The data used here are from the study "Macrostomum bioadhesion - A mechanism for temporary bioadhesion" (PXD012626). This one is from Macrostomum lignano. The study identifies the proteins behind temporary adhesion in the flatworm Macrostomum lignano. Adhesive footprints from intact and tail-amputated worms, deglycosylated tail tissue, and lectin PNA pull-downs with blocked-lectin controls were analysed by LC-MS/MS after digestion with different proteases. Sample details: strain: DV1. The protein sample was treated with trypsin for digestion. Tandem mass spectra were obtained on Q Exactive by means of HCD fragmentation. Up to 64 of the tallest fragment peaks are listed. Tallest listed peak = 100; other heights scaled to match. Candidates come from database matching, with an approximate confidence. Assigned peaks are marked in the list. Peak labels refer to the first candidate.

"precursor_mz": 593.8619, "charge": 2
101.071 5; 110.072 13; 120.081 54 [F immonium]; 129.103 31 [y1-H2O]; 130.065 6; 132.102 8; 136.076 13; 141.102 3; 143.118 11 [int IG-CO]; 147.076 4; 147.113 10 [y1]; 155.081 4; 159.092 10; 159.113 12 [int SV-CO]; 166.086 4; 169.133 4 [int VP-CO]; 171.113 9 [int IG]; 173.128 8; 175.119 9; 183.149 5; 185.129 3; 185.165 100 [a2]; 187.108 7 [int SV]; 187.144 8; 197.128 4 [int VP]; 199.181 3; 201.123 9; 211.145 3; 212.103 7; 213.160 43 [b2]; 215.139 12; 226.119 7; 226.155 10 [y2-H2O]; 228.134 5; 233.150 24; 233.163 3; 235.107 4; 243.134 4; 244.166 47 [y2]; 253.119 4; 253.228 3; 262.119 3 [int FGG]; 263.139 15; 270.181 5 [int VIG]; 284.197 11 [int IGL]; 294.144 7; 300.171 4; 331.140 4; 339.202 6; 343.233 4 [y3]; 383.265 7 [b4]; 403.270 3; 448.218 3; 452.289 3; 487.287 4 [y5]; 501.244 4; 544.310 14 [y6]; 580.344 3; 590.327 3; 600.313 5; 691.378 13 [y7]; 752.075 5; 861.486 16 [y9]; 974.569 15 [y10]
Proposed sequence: IVIGLFGGSVPK
Posterior probability: 99%
Modified residues: none | Formula: C57H95N13O14 | Error: -2.4 ppm | Matched intensity: 63% | Cleavages seen: 9 of 11 | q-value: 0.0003 | Source protein: Peptidyl-prolyl cis-trans isomerase (BOX15_Mlig005757g1, A0A267EC51) | Organism: Macrostomum lignano | Precursor neutral mass: 1185.709 Da